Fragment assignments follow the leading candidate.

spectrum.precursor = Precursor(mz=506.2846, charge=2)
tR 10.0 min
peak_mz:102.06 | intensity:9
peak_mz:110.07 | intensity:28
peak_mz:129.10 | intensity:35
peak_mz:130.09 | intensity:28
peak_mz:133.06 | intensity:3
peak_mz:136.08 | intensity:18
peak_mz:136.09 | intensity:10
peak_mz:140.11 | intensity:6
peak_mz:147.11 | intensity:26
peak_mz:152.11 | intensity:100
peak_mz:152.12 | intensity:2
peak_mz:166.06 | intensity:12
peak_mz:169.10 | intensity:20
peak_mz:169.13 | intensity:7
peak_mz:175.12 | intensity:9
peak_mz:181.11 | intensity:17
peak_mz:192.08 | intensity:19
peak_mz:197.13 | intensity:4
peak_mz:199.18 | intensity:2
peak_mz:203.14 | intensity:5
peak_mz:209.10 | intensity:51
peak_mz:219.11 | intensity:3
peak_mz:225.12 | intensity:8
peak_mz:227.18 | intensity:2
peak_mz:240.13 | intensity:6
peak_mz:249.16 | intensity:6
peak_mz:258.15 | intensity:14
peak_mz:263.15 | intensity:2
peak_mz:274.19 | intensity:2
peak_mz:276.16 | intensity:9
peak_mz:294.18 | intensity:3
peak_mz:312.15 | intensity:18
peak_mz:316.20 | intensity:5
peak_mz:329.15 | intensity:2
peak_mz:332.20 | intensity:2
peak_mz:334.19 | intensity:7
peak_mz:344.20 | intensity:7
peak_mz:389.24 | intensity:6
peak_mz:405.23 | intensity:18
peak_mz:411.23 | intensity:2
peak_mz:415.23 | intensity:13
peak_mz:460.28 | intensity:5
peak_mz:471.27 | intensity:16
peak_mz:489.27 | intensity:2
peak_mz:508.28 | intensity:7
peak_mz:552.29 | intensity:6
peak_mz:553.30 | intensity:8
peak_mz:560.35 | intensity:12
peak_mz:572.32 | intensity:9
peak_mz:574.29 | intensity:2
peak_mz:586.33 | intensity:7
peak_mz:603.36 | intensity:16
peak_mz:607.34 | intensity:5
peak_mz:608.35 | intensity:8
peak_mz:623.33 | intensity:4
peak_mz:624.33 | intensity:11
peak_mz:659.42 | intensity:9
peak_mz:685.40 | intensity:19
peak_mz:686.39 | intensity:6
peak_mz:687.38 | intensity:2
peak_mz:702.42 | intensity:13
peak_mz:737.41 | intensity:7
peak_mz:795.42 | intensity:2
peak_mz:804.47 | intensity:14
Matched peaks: y1+ +K (147.11); y2+ +E (276.16); y3+ +L (389.24); y4+ +A (460.28); y5+ +F (607.34); b2+ +AH (209.10); b3+ +K(cr) (405.23); b4+ +F (552.29); b5+ +A (623.33); y1-H2O+ (129.10); y1-NH3+ (130.09); y2-H2O+ (258.15); a2+ (181.11); internal-FAL (332.20); internal-K(cr)FA (415.23); Imm-E (102.06); Imm-H (110.07)
Best match: AHK(cr)FALEK
Conf.: 0.99
Molecular formula: C48H74N12O12 | Explained intensity: 38% | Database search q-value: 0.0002 | Measured neutral mass: 1010.555 Da

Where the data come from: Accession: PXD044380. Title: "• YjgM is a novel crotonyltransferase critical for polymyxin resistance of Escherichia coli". Species: Escherichia coli. Experimental condition: material: whole-cell protein; genotype: wild type; extract: crotonyl-lysine peptide enrichment. Protease: trypsin. Instrument: Q Exactive; fragmentation: HCD.